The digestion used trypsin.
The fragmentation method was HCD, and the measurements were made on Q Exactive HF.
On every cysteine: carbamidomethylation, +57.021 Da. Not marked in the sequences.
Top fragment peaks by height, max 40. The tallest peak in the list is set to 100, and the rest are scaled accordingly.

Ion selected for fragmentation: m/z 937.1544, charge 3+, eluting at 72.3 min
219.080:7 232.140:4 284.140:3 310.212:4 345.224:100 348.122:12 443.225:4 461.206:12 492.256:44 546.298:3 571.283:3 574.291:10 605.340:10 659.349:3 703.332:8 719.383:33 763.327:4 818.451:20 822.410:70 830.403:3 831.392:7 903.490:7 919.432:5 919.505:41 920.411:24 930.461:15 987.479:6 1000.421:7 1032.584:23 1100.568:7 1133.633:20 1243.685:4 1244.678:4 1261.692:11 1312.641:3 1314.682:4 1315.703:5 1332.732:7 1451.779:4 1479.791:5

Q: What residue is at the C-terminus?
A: R, that is, arginine.

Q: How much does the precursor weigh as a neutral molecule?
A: M = (m/z − 1.00728) × 3 = 2808.441 Da.

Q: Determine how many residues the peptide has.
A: A total of 25 residues.

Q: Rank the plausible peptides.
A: AM(ox)ELLEQVGLTEFAQTLTVNLPYGR
Match confidence: very high

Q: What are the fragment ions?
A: 219.080 (b2); 232.140 (y2); 348.122 (b3); 461.206 (b4); 492.256 (y4); 546.298 (a5); 574.291 (b5); 605.340 (y5); 703.332 (b6); 719.383 (y6); 818.451 (y7); 831.392 (b7); 919.505 (y8); 930.461 (b8); 987.479 (b9); 1032.584 (y9); 1100.568 (b10); 1133.633 (y10); 1243.685 (y11-H2O); 1244.678 (y11-H2O 13C); 1261.692 (y11); 1312.641 (b12-H2O); 1315.703 (y12-NH3); 1332.732 (y12); 1479.791 (y13)